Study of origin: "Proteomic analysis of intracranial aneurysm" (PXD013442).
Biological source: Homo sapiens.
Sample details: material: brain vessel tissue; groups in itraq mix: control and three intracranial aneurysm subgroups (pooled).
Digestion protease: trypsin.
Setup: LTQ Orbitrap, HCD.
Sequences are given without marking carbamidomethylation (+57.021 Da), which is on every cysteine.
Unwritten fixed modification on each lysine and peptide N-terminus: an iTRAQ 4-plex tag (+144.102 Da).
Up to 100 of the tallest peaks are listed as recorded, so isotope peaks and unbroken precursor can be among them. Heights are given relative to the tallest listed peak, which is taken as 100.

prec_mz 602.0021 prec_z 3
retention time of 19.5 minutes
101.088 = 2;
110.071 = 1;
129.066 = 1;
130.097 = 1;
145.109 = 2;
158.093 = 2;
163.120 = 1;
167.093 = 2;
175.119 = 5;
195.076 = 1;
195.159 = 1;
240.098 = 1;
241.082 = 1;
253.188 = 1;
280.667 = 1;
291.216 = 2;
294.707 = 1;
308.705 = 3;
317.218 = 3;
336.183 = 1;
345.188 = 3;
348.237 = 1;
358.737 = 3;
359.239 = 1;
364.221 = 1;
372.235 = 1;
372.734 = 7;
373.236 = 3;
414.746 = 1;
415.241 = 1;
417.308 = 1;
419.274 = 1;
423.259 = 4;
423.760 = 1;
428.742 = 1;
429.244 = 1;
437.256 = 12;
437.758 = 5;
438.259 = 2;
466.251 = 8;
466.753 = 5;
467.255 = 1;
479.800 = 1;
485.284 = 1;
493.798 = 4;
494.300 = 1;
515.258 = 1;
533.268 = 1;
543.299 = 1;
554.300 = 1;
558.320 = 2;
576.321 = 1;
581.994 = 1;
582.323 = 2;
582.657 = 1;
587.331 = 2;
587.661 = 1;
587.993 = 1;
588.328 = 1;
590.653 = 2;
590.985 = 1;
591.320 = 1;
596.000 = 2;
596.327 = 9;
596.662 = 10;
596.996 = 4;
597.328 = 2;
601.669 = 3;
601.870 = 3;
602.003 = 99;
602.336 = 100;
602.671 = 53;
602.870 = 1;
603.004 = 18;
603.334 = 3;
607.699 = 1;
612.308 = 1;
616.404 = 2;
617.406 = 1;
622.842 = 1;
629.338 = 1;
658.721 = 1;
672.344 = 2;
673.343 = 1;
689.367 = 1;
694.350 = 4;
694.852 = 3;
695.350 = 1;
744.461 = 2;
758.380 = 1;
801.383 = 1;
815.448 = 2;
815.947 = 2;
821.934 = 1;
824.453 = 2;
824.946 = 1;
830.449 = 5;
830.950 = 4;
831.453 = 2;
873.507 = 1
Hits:
1. KAQQELEEQTRR (99%)
Modified residues: only the fixed ones; Molecular formula: C69[13C]6H130N24[15N]2O25; Calculated mass: 1802.9842 Da; Precursor error: +0.1 ppm; Explained intensity: 84%; Cleavages seen: 8 of 11; Protein match: Moesin (MSN, P26038); Position in protein: 360-371; Neutral mass: 1802.984 Da
Explained peaks: 175.119 y1, 280.667 y4^2+, 689.367 y5, 345.188 y5^2+, 466.251 y7^2+, 694.350 y11^2+, 417.308 b1, 616.404 b3, 308.705 b3^2+, 744.461 b4, 372.734 b4^2+, 873.507 b5, 437.256 b5^2+, 493.798 b6^2+, 558.320 b7^2+, 622.842 b8^2+, 815.448 b11^2+, 158.093 y1-NH3, 415.241 y3-NH3, 543.299 y4-NH3, 672.344 y5-NH3, 336.183 y5-H2O^2+, 801.383 y6-NH3, 364.221 b4-NH3^2+, 428.742 b5-NH3^2+, 485.284 b6-NH3^2+, 596.000 parent-H2O^3+, 596.327 parent-NH3^3+, 602.003 parent^3+, 515.258 int. EQTR, 145.109 tag ion, 373.236 b4^2+ iso1, 429.244 b5-NH3^2+ iso1, 437.758 b5^2+ iso1, 438.259 b5^2+ iso2, 466.753 y7^2+ iso1, 467.255 y7^2+ iso2, 494.300 b6^2+ iso1, 596.662 parent-NH3^3+ iso1, 596.996 parent-NH3^3+ iso2, 597.328 parent-NH3^3+ iso3, 602.336 parent^3+ iso1, 602.671 parent^3+ iso2, 603.004 parent^3+ iso3, 617.406 b3 iso1, 673.343 y5-NH3 iso1, 694.852 y11^2+ iso1, 695.350 y11^2+ iso2, 815.947 b11^2+ iso1